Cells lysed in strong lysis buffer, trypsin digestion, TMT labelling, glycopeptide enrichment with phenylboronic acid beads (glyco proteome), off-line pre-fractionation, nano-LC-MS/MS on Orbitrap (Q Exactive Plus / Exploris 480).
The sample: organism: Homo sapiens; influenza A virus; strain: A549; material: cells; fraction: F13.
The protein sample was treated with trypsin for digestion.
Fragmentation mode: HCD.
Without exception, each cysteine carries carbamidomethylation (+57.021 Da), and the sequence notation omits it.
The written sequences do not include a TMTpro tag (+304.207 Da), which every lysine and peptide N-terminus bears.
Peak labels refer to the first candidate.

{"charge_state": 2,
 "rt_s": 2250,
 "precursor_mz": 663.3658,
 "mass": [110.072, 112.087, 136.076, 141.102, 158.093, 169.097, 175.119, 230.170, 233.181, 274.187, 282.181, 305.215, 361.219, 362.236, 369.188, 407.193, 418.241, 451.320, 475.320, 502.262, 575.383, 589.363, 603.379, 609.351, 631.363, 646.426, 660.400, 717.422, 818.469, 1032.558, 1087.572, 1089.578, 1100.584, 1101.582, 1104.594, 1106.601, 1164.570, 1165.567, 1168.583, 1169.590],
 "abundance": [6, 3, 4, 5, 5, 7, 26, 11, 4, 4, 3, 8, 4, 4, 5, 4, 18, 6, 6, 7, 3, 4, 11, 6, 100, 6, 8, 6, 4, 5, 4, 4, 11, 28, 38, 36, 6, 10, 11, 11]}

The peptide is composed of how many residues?
It has 9 residues.

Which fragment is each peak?
112.09 imm. R-NH3; 158.09 y1-NH3; 175.12 y1; 274.19 y2; 305.22 tag ion; 361.22 y3; 362.24 b1; 475.32 b2; 575.38 a3; 603.38 b3; 631.36 precursor-CH4SO 2+; 717.42 b4; 818.47 b5

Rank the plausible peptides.
GLQNTM(ox)SVR
Certainty: 99%
Alternatives: none

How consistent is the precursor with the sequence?
Error in ppm: +5.8 (calculated m/z 663.3620).